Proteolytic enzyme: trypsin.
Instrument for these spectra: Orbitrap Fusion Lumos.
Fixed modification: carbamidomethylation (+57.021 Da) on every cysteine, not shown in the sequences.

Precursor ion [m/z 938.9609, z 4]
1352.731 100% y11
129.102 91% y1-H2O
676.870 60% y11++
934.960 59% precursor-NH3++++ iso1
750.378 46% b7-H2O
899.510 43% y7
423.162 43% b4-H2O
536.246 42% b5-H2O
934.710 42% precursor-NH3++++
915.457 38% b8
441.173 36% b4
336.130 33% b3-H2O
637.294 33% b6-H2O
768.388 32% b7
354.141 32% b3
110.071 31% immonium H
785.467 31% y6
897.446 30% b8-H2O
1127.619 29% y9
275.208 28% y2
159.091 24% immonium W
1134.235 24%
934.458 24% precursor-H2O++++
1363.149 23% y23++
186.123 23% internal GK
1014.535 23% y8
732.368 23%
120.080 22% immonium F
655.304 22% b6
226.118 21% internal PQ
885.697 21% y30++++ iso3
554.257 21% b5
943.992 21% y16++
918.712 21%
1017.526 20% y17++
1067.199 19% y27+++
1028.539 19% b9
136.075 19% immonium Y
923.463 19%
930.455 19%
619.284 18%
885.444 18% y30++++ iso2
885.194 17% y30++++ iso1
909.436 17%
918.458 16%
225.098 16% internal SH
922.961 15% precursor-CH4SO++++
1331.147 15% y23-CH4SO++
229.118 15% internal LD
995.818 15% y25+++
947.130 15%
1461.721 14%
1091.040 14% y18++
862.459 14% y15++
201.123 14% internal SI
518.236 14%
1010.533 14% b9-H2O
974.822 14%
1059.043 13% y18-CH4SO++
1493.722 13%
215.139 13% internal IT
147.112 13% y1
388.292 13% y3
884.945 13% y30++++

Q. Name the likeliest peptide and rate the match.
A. {"ESHSITIFIGEDDKM(+15.99)FYGEGKPQLDNPNWLKK": "high, 99%"}